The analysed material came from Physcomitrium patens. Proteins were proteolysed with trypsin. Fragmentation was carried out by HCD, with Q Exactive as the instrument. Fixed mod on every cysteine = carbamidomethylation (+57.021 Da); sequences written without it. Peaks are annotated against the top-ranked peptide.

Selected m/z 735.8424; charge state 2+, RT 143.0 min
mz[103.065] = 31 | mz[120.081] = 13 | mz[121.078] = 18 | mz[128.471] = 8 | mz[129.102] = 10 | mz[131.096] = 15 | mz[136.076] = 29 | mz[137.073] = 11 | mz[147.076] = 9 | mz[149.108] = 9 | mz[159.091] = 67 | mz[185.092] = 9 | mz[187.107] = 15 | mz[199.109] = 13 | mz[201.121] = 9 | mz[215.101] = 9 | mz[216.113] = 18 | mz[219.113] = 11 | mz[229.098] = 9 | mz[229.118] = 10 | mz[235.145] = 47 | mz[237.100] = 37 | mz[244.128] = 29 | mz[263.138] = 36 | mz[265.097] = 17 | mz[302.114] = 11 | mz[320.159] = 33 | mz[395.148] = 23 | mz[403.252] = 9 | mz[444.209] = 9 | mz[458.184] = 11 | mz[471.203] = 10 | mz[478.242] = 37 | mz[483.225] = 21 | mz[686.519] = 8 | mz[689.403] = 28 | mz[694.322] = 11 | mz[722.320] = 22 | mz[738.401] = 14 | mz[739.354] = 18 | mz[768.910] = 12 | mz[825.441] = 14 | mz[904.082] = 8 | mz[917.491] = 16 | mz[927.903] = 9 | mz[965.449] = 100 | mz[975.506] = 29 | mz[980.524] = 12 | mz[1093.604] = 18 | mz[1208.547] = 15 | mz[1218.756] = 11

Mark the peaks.
147.076: y1 +Q
244.128: y2 +P
478.242: y4 +PH
739.354: y7 +GGF
965.449: y9 +PE
483.225: y9++
1208.547: y11 +GW
263.138: b2 +VY
320.159: b3 +G
722.320: y7-NH3
235.145: a2
120.081: F immonium
136.076: Y immonium
159.091: W immonium

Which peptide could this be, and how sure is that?
VYGWPEGGFPHPQ [0.99]

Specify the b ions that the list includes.
b2 and b3.